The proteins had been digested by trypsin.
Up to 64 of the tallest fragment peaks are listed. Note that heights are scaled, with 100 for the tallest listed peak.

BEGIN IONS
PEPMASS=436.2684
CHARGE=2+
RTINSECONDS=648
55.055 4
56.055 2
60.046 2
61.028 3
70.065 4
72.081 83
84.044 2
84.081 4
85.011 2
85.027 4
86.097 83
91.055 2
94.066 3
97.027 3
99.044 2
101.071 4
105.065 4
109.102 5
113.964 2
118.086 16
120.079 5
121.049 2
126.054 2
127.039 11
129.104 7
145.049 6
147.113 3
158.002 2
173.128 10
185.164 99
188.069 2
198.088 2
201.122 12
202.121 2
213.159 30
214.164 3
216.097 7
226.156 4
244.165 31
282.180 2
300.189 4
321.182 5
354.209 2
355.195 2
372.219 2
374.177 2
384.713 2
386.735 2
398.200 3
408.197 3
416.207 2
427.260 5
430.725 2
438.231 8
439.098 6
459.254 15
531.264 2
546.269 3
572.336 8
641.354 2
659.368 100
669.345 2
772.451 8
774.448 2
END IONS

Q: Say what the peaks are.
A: 70.07 immonium P, 72.08 immonium V, 84.04 immonium Q-NH3, 84.08 immonium K-NH3, 86.10 immonium L/I, 101.07 immonium Q, 147.11 y1, 173.13 int LS-CO, 185.16 a2, 198.09 int SQ-H2O, 201.12 int LS, 213.16 b2, 214.16 b2 13C, 216.10 int SQ, 226.16 y2-H2O, 244.17 y2, 282.18 b3-H2O, 300.19 b3, 321.18 y6-H2O(2+), 354.21 y3-H2O, 355.20 y3-NH3, 372.22 y3, 427.26 parent-H2O(2+), 459.25 y4, 572.34 y5, 641.35 y6-H2O, 659.37 y6, 772.45 y7

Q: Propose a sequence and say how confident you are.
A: VLSLSQPK
Estimated probability: 99%